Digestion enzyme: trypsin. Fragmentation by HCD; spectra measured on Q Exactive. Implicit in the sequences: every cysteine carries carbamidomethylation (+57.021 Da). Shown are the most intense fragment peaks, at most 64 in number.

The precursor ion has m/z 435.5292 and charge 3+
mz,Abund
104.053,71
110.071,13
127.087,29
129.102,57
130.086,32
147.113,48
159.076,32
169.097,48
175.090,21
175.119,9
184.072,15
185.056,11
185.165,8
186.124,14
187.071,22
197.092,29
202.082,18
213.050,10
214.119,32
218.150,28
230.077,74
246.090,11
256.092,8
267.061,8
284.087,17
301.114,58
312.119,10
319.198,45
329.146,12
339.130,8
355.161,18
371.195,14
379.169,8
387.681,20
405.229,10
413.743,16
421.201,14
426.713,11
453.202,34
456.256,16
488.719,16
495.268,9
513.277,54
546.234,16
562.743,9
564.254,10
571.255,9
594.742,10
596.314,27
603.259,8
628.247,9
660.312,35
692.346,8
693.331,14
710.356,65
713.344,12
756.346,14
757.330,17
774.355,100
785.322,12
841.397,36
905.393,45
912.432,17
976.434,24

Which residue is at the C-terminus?
K, that is, lysine.

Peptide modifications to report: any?
Yes, it bears oxidation on M7.

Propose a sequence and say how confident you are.
VNDAMNM[Oxidation]GHTAK (confidence 0.99)

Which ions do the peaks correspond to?
m/z 147.113: y1
m/z 218.150: y2
m/z 319.198: y3
m/z 456.256: y4
m/z 513.277: y5
m/z 660.312: y6
m/z 774.355: y7
m/z 387.681: y7^2
m/z 905.393: y8
m/z 453.202: y8^2
m/z 976.434: y9
m/z 488.719: y9^2
m/z 546.234: y10^2
m/z 603.259: y11^2
m/z 214.119: b2
m/z 329.146: b3
m/z 129.102: y1-H2O
m/z 130.086: y1-NH3
m/z 495.268: y5-H2O
m/z 596.314: y6-CH4SO
m/z 710.356: y7-CH4SO
m/z 756.346: y7-H2O
m/z 757.330: y7-NH3
m/z 379.169: y7-NH3^2
m/z 841.397: y8-CH4SO
m/z 421.201: y8-CH4SO^2
m/z 912.432: y9-CH4SO
m/z 571.255: y11-CH4SO^2
m/z 594.742: y11-NH3^2
m/z 197.092: b2-NH3
m/z 312.119: b3-NH3
m/z 785.322: b8-CH4SO
m/z 186.124: a2
m/z 159.076: internal DA-CO
m/z 187.071: internal DA
m/z 202.082: internal ND-CO
m/z 230.077: internal ND
m/z 246.090: internal MN
m/z 301.114: internal NDA
m/z 104.053: immonium M
m/z 110.071: immonium H